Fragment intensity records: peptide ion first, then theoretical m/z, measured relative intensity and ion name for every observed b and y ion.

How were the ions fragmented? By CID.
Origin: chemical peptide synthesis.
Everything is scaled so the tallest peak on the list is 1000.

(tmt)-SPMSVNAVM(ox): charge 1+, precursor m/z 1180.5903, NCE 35
1015.544, 1000 <b8>
916.476, 450 <b7>
864.395, 130 <y8>
845.439, 190 <b6>
731.396, 180 <b5>
632.328, 130 <b4>
545.295, 50 <b3>

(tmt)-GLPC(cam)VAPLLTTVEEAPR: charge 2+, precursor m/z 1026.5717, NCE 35
1780.972, 50 <b15>
1765.952, 30 <y16>
1709.935, 100 <b14>
1652.868, 1000 <y15>
1580.892, 90 <b13>
1555.815, 50 <y14>
1451.849, 30 <b12>
1395.784, 90 <y13>
1352.781, 20 <b11>
1296.716, 420 <y12>
1251.733, 30 <b10>
1225.679, 700 <y11>
1150.686, 70 <b9>
1128.626, 30 <y10>
1037.602, 50 <b8>
1015.542, 40 <y9>
924.517, 20 <b7>
902.458, 90 <y8>
883.479, 30 <y16++>
827.465, 380 <b6>
826.937, 60 <y15++>
801.410, 50 <y7>
756.428, 260 <b5>
700.362, 20 <y6>
657.359, 110 <b4>
601.294, 20 <y5>
472.251, 60 <y4>
400.276, 300 <b2>
343.209, 50 <y3>
287.192, 20 <b1>

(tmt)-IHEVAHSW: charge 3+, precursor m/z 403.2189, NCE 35
779.461, 141 <b5>
728.336, 141 <y6>
708.424, 77 <b4>
609.356, 90 <b3>
599.294, 167 <y5>
502.280, 1000 <b7++>
500.225, 231 <y4>
480.313, 654 <b2>
458.764, 949 <b6++>
429.188, 103 <y3>
390.234, 256 <b5++>
364.672, 308 <y6++>
354.716, 244 <b4++>
343.254, 205 <b1>
305.182, 500 <b3++>
300.150, 64 <y5++>
292.129, 654 <y2>
240.660, 436 <b2++>
215.098, 26 <y3++>
205.097, 372 <y1>

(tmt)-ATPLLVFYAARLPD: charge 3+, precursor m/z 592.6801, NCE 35
971.613, 20 <b7>
952.489, 20 <y8>
824.544, 60 <b6>
821.998, 10 <b13++>
805.420, 60 <y7>
773.471, 1000 <b12++>
725.476, 40 <b5>
716.929, 240 <b11++>
642.357, 50 <y6>
612.392, 10 <b4>
571.320, 260 <y5>
526.282, 70 <y9++>
500.283, 90 <y4>
476.748, 40 <y8++>
403.214, 20 <y7++>
402.255, 10 <b2>
344.182, 40 <y3>
231.098, 120 <y2>

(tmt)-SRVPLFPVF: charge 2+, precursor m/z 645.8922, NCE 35
1125.698, 20 <b8>
929.577, 530 <b6>
818.481, 10 <y7>
782.509, 120 <b5>
719.413, 30 <y6>
622.360, 20 <y5>
572.372, 290 <b3>
563.353, 860 <b8++>
513.819, 1000 <b7++>
509.276, 60 <y4>
473.303, 60 <b2>
465.292, 310 <b6++>
391.758, 90 <b5++>
362.207, 140 <y3>
335.216, 20 <b4++>
265.155, 20 <y2>

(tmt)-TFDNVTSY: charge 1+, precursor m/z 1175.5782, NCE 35
994.504, 400 <b7>
907.472, 490 <b6>
845.368, 10 <y7>
806.425, 810 <b5>
707.356, 590 <b4>
593.313, 1000 <b3>
478.286, 70 <b2>
331.218, 20 <b1>

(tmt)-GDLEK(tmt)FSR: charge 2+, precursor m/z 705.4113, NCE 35
1235.704, 230 <b7>
1148.672, 40 <b6>
1123.631, 40 <y7>
1008.604, 580 <y6>
1001.603, 40 <b5>
895.520, 80 <y5>
766.477, 460 <y4>
644.345, 490 <b4>
618.355, 330 <b7++>
574.839, 160 <b6++>
562.319, 60 <y7++>
515.303, 90 <b3>
504.806, 1000 <y6++>
501.305, 50 <b5++>
448.264, 20 <y5++>
409.219, 60 <y3>
402.219, 560 <b2>
383.742, 100 <y4++>
287.192, 50 <b1>
262.151, 20 <y2>

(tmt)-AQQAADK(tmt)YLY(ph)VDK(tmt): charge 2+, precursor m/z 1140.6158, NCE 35
1904.956, 310 <b12>
1789.929, 90 <b11>
1723.907, 50 <y10>
1690.861, 50 <b10>
1652.870, 30 <y9>
1581.833, 90 <y8>
1466.806, 480 <y7>
1447.831, 150 <b9>
1334.747, 90 <b8>
1171.684, 140 <b7>
1109.548, 730 <y6>
990.516, 40 <y12++>
952.982, 360 <b12++>
946.485, 100 <y5>
926.487, 70 <y11++>
895.468, 110 <b11++>
862.457, 20 <y10++>
845.934, 100 <b10++>
833.401, 130 <y4>
826.939, 50 <y9++>
814.426, 1000 <b6>
791.420, 120 <y8++>
733.907, 100 <y7++>
724.419, 30 <b9++>
699.399, 80 <b5>
667.877, 50 <b8++>
628.362, 80 <b4>
590.371, 100 <y3>
586.345, 10 <b7++>
557.324, 150 <b3>
555.278, 60 <y6++>
491.303, 60 <y2>
429.266, 40 <b2>
376.276, 320 <y1>

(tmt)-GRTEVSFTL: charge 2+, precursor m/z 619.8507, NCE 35
1107.600, 20 <b8>
1006.552, 170 <b7>
952.510, 10 <y8>
859.484, 70 <b6>
796.409, 10 <y7>
772.451, 80 <b5>
673.383, 70 <b4>
554.303, 1000 <b8++>
544.340, 40 <b3>
503.780, 450 <b7++>
476.759, 10 <y8++>
467.250, 240 <y4>
443.293, 40 <b2>
430.245, 170 <b6++>
386.729, 90 <b5++>
380.218, 10 <y3>
337.195, 220 <b4++>
287.192, 10 <b1>
233.150, 110 <y2>

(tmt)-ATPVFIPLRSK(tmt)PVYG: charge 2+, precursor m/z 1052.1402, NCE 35
1803.073, 140 <y14>
1702.025, 650 <y13>
1669.057, 60 <b11>
1604.973, 40 <y12>
1505.904, 220 <y11>
1358.836, 190 <y10>
1311.799, 50 <b10>
1245.752, 1000 <y9>
1224.767, 60 <b9>
1148.699, 30 <y8>
1068.666, 20 <b8>
1035.615, 140 <y7>
1014.624, 480 <b14++>
955.581, 40 <b7>
933.092, 400 <b13++>
902.040, 320 <y14++>
883.558, 90 <b12++>
879.514, 210 <y6>
858.529, 420 <b6>
851.516, 420 <y13++>
835.032, 730 <b11++>
802.990, 40 <y12++>
792.482, 110 <y5>
753.456, 50 <y11++>
745.445, 630 <b5>
679.922, 60 <y10++>
656.403, 70 <b10++>
623.379, 40 <y9++>
612.887, 60 <b9++>
598.376, 220 <b4>
499.308, 30 <b3>
435.224, 40 <y4>
402.255, 290 <b2>
301.207, 60 <b1>